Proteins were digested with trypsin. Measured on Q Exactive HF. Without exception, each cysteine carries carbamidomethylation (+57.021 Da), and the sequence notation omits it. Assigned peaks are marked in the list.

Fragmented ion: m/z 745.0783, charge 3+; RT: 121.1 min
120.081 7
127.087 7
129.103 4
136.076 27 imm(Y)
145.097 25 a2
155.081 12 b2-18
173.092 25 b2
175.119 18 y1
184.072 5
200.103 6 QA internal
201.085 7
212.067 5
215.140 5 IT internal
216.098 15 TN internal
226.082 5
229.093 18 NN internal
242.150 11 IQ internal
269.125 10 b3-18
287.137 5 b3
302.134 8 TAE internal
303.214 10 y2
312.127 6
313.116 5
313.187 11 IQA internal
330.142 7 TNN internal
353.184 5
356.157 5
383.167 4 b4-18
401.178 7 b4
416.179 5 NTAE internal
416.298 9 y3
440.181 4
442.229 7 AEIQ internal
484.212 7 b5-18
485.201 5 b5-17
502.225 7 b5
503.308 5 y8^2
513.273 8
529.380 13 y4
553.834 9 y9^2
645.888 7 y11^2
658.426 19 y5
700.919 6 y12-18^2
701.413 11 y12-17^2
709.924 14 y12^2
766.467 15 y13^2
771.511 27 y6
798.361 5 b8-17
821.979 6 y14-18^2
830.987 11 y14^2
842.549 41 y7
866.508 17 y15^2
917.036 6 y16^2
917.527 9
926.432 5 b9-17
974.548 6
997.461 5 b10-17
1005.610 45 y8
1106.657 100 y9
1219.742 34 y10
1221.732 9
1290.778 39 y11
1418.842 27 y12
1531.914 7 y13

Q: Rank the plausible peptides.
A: ATNNTAEIQAITYALELIKR (confident)